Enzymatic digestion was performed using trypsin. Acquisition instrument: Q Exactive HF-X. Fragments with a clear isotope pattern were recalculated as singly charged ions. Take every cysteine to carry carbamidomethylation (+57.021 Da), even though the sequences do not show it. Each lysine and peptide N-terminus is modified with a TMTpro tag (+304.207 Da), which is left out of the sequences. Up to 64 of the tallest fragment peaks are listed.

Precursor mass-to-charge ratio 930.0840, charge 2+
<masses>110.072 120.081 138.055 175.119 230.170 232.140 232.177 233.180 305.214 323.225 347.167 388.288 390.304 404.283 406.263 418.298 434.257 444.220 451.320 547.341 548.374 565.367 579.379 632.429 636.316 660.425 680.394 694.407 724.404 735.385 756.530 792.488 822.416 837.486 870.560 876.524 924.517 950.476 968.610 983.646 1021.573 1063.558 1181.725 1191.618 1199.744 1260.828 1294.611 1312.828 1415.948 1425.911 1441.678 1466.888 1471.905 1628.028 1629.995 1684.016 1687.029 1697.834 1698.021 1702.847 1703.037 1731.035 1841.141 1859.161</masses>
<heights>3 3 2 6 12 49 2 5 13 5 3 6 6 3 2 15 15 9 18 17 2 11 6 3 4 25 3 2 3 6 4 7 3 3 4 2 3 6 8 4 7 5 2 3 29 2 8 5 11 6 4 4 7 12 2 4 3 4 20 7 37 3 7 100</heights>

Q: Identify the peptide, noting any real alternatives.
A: ELLPLLKPN(deam)GR, 99%

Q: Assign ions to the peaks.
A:
y1 175.12
y2 232.14
intact tag 305.21
y3 347.17
a1 406.26
b1 434.26
y4 444.22
b2 547.34
a3 632.43
b3 660.43
internal PLLK 756.53
b5 870.56
y5 876.52
internal PLLKPN(deam) 968.61
b6 983.65
y8 1199.74
y9 1312.83
b7 1415.95
y10 1425.91
b9 1628.03
prec 1859.16

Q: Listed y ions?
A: y1, y2, y3, y4, y5, y8, y9 and y10.